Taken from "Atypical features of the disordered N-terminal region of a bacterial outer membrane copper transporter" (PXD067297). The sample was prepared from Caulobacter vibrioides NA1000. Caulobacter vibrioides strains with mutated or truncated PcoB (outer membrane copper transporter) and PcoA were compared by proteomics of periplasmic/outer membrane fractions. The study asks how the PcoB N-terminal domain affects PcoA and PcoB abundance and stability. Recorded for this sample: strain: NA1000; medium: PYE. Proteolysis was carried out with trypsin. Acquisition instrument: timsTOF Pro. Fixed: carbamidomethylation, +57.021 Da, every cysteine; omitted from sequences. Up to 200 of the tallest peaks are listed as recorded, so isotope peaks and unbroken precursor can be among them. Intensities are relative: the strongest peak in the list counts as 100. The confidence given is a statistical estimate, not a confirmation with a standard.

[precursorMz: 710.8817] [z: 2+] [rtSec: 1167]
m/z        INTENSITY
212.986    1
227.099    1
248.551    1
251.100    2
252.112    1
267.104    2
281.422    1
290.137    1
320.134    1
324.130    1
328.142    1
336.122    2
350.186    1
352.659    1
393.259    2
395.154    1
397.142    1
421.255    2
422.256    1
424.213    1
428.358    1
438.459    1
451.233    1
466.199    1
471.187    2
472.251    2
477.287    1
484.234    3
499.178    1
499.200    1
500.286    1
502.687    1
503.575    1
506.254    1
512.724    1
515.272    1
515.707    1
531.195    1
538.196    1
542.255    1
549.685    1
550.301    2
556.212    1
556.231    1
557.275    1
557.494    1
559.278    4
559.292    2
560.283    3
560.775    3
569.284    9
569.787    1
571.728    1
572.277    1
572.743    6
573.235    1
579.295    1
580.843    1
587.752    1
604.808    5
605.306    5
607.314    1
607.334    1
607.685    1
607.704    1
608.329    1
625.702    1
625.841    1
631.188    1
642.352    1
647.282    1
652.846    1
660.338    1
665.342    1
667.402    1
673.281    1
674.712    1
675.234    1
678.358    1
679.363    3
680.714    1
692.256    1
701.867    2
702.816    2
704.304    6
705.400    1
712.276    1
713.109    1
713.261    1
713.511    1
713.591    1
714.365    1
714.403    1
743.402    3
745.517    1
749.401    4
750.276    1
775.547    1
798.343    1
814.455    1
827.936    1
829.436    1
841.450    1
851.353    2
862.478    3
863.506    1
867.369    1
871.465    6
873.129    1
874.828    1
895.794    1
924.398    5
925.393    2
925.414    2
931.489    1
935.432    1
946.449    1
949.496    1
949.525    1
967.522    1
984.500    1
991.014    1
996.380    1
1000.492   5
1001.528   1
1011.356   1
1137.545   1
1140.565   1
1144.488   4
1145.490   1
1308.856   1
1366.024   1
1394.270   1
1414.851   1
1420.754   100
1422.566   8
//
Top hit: VLAHEGAALSPEAR - confident, 99%
Formula: C61H101N19O20; Monoisotopic mass: 1419.7470 Da; Protein's organism: Caulobacter vibrioides; Precursor neutral mass: 1419.749 Da; Cleavage: one end was not made by the enzyme
Peak labels:
- 324.130: int HEG
- 393.259: a4
- 421.255: b4
- 472.251: y4
- 542.255: y5-17
- 550.301: b5
- 559.278: y5
- 560.775: y11-17^2
- 569.284: y11^2
- 569.787: y11^2 isotope
- 579.295: b12-18^2
- 604.808: y12^2
- 605.306: y12^2 isotope
- 607.314: b6
- 660.338: b7-18
- 678.358: b7
- 701.867: precursor-18^2
- 743.402: y7
- 749.401: b8
- 814.455: y8
- 862.478: b9
- 871.465: y9
- 931.489: b10-18
- 949.496: b10
- 1000.492: y10
- 1137.545: y11
- 1420.754: precursor